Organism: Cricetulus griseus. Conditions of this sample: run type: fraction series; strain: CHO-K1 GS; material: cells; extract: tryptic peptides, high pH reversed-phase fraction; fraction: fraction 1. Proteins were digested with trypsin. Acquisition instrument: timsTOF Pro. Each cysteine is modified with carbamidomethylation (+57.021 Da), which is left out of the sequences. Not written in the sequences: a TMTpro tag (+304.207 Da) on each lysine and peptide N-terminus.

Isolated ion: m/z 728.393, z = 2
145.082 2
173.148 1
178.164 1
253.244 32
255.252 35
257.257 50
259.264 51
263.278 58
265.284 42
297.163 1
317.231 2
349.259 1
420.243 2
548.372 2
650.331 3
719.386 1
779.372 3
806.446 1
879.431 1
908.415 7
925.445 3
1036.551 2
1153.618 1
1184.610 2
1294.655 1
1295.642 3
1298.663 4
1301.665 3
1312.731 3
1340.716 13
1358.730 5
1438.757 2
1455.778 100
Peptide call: DTEEEKP
Estimated probability: 90%
Share of listed intensity explained: 30%; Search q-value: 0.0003; From protein: Peroxidasin (Pxdn, G3HBI1); Location: 1469-1475; Measured neutral mass: 1454.771 Da
Interpreted peaks: 420.24 -> b1 | 548.37 -> y2 | 650.33 -> b3 | 719.39 -> prec-H2O++ | 779.37 -> b4 | 908.42 -> b5 | 1036.55 -> y6 | 1340.72 -> b6 | 1455.78 -> prec